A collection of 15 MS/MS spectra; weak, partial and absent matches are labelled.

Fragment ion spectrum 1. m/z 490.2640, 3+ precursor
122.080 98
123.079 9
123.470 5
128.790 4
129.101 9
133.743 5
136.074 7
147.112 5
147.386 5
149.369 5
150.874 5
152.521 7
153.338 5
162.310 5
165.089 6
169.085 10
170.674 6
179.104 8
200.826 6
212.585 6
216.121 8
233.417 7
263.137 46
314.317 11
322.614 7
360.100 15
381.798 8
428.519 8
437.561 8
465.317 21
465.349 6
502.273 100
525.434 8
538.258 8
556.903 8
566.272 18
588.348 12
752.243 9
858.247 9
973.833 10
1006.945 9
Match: unassigned

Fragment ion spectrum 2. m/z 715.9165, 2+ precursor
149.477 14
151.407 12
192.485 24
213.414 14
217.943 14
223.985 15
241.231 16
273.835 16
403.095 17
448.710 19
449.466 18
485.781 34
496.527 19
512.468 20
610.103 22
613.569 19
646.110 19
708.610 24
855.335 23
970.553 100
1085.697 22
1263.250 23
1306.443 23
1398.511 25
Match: unidentified

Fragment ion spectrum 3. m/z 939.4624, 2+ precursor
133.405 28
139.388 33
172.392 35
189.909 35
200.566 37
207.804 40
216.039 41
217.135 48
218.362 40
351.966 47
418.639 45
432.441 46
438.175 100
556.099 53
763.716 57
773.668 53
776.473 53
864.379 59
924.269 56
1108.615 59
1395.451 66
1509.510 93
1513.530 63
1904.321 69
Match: none found

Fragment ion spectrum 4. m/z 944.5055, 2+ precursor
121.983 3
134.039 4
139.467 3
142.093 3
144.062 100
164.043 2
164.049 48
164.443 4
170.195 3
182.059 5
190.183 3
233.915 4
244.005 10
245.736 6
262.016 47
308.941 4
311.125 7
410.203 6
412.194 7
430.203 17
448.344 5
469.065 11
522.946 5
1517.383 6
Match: unknown

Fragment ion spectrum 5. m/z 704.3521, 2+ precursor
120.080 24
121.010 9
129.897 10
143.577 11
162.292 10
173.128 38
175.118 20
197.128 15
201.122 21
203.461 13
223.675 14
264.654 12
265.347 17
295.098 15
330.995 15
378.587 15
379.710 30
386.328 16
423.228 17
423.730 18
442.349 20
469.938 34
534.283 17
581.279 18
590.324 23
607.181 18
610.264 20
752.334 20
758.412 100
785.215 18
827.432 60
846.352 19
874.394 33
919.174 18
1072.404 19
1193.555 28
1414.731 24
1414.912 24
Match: not identified

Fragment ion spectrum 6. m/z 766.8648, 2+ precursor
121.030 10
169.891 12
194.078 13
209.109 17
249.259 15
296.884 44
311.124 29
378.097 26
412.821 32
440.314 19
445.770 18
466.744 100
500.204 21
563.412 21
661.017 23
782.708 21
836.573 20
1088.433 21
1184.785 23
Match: [Gln->pyro-Glu]-QDPSLDSQYAANLK
Estimated confidence: very low
Assignments: 1088.433 -> b10

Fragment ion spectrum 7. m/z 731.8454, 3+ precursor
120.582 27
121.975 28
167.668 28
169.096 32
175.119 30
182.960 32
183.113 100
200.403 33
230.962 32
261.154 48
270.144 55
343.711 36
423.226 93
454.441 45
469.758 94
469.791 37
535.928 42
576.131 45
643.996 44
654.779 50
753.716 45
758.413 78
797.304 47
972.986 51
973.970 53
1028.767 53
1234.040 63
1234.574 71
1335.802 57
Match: no reliable match

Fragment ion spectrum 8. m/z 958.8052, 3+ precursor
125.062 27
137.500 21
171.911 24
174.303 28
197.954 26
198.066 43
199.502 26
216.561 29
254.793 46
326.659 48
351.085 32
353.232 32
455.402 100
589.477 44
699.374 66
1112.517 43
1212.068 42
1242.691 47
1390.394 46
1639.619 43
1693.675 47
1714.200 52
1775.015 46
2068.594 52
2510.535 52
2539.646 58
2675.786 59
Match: unknown

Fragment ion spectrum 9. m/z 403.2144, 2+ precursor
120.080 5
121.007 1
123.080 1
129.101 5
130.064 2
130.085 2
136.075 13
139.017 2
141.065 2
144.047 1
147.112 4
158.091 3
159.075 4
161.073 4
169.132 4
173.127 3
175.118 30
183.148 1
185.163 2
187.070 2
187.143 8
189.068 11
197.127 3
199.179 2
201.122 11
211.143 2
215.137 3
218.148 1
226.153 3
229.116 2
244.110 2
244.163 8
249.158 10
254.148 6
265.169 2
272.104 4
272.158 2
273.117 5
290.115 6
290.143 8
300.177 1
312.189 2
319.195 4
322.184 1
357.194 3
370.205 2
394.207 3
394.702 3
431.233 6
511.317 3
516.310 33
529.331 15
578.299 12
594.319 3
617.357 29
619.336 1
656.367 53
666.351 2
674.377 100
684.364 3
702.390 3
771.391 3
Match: MGTLIDR
Estimated confidence: moderate
Assignments: 175.118 -> y1; 290.143 -> y2; 516.310 -> y4; 617.357 -> y5; 674.377 -> y6; 189.068 -> b2; 290.115 -> b3; 158.091 -> y1-NH3; 273.117 -> y2-NH3; 300.177 -> y5-H2O²⁺; 656.367 -> y6-H2O; 272.104 -> b3-H2O; 161.073 -> a2; 394.207 -> prec-H2O²⁺; 394.702 -> prec-NH3²⁺; 141.065 -> int. GT-H2O; 159.075 -> int. GT; 187.143 -> int. TL-CO; 197.127 -> int. TL-H2O; 201.122 -> int. ID-CO; 215.137 -> int. TL; 229.116 -> int. ID; 254.148 -> int. GTL-H2O; 272.158 -> int. GTL

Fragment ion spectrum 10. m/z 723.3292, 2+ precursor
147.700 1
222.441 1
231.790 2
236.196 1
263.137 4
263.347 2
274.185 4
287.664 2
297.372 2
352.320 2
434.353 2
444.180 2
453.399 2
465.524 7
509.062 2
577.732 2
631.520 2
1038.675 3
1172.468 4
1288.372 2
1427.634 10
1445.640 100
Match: unidentified

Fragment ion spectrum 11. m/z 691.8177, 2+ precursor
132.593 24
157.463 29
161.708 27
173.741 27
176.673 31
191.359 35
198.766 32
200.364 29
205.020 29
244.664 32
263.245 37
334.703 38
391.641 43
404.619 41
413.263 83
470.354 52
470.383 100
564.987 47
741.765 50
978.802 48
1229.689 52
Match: unassigned

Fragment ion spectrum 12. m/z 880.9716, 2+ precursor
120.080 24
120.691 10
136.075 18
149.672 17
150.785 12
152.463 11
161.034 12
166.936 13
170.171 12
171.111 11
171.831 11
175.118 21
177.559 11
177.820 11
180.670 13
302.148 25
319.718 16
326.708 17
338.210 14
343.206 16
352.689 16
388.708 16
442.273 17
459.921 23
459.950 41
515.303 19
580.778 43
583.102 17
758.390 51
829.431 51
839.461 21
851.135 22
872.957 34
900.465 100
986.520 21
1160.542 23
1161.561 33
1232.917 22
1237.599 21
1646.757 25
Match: VVFATETLAAGINMPAR
Estimated confidence: moderate
Assignments: 175.118 -> y1; 343.206 -> y3; 758.390 -> y7; 829.431 -> y8; 900.465 -> y9; 120.080 -> imm F

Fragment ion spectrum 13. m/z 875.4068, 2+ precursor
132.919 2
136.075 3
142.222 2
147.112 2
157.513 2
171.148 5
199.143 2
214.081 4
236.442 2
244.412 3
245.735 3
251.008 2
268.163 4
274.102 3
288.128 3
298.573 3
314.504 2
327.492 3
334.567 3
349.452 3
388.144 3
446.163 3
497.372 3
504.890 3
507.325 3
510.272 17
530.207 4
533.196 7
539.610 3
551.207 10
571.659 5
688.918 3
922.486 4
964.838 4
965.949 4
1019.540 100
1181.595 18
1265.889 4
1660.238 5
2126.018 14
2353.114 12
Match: no confident match

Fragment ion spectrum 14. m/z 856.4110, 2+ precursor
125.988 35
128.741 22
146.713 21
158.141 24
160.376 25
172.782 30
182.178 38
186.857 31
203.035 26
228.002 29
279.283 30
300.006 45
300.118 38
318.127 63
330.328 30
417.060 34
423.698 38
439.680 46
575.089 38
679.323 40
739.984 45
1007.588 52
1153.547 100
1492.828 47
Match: TSELQFNNTETNSVK
Estimated confidence: low
Assignments: 1153.547 -> y10; 318.127 -> b3; 300.118 -> b3-H2O

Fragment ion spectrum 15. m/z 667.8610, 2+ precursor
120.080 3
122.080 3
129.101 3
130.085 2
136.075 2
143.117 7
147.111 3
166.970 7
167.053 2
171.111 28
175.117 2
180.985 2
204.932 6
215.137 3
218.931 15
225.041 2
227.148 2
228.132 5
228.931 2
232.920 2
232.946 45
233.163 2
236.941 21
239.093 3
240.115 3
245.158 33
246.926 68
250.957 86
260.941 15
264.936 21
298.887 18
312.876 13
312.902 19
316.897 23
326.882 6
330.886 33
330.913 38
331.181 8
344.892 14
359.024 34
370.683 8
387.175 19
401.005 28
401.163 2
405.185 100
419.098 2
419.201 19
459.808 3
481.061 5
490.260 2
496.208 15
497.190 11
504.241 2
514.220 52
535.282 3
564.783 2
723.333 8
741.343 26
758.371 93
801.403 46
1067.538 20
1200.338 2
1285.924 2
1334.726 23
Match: not identified

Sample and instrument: The sample material stems from Arabidopsis thaliana. The digestion used trypsin. Mass spectrometer: Q Exactive. Processing: isotope clusters collapsed and converted to charge 1; other peaks left as measured.